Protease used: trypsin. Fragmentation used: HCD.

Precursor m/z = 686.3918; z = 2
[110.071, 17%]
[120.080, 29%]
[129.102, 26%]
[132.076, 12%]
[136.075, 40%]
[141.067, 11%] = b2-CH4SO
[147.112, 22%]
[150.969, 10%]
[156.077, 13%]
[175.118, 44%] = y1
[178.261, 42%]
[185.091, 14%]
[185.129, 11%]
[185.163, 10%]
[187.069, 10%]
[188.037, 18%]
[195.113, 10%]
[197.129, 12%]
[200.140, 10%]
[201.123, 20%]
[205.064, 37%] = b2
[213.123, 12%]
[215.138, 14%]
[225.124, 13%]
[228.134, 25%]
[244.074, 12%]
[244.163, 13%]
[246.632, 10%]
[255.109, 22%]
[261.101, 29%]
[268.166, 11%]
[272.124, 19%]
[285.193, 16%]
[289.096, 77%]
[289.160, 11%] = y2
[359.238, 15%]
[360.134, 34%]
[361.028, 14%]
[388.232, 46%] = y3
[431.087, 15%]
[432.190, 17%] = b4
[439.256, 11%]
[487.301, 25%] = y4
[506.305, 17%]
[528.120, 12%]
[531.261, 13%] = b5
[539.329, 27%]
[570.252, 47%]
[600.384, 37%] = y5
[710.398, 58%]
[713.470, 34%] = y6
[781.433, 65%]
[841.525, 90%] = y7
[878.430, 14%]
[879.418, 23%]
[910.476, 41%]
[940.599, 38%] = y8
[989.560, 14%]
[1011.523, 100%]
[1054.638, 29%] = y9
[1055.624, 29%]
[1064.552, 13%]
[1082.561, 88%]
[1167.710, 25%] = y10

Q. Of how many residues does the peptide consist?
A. 12 residues.

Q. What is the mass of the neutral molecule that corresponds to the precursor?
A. 1370.769 Da, where the mass equals 2 times (m/z − 1.00728).

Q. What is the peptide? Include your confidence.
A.
- GM[Oxidation]LNVQLLVVNR [99%]